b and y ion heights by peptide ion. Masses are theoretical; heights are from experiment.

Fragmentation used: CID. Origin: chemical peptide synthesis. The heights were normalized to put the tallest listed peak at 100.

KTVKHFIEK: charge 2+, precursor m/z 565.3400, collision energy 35
230.150 6 b(2)
276.155 3 y(2)
297.690 2 b(5)^2+
329.218 3 b(3)
389.239 4 y(3)
427.766 6 b(7)^2+
457.313 14 b(4)
492.287 70 b(8)^2+
501.293 100 y(8)^2+
536.308 8 y(4)
594.372 9 b(5)
673.367 33 y(5)
741.441 5 b(6)
801.462 17 y(6)
854.525 17 b(7)
900.530 10 y(7)
983.567 28 b(8)
1001.578 25 y(8)

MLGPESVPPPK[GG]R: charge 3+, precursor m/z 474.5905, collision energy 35
175.119 1 y(1)
245.132 4 b(2)
306.185 3 y(4)^2+
354.711 100 y(5)^2+
404.245 2 y(6)^2+
417.257 4 y(2)
447.761 2 y(7)^2+
514.310 3 y(3)
560.809 3 y(9)^2+
589.320 17 y(10)^2+
611.362 8 y(4)
615.281 8 b(6)
645.862 7 y(11)^2+
708.415 25 y(5)
714.349 20 b(7)

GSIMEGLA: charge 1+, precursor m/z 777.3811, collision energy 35
389.185 6 b(4)
518.228 8 b(5)
520.244 8 y(5)
575.249 9 b(6)
633.328 2 y(6)
688.333 100 b(7)

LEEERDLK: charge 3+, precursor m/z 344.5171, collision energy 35
147.113 3 y(1)
243.134 26 b(2)
260.197 58 y(2)
266.166 27 y(4)^2+
329.164 3 b(5)^2+
330.687 15 y(5)^2+
372.177 3 b(3)
386.677 71 b(6)^2+
395.209 64 y(6)^2+
459.730 100 y(7)^2+
531.325 6 y(4)
660.367 5 y(5)

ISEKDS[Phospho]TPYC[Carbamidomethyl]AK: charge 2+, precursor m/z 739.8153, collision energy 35
218.150 2 y(2)
330.166 4 b(3)
370.176 1 y(6)^2+
378.181 17 y(3)
421.171 4 b(7)^2+
453.675 2 y(7)^2+
458.261 9 b(4)
469.697 2 b(8)^2+
511.188 6 y(8)^2+
541.244 8 y(4)
551.229 3 b(9)^2+
573.288 39 b(5)
575.236 15 y(9)^2+
631.244 32 b(10)^2+
638.297 100 y(5)
639.757 51 y(10)^2+
666.763 8 b(11)^2+
683.273 31 y(11)^2+
841.334 8 b(7)
906.343 30 y(7)
1021.370 17 y(8)
1101.450 4 b(9)
1149.465 7 y(9)
1261.481 4 b(10)
1332.518 4 b(11)
1365.539 1 y(11)

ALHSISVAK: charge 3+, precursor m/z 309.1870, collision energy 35
147.113 10 y(1)
159.113 17 y(3)^2+
185.128 10 b(2)
202.629 25 y(4)^2+
218.150 40 y(2)
261.655 19 b(5)^2+
317.218 40 y(3)
322.187 4 b(3)
354.706 6 b(7)^2+
371.216 29 y(7)^2+
390.224 4 b(8)^2+
404.250 100 y(4)
409.219 6 b(4)
427.758 63 y(8)^2+
522.303 10 b(5)
609.336 4 b(6)

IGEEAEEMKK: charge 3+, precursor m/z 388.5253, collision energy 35
171.113 2 b(2)
368.189 3 y(6)^2+
429.198 1 b(4)
432.710 2 y(7)^2+
497.232 12 y(8)^2+
525.742 100 y(9)^2+
535.291 4 y(4)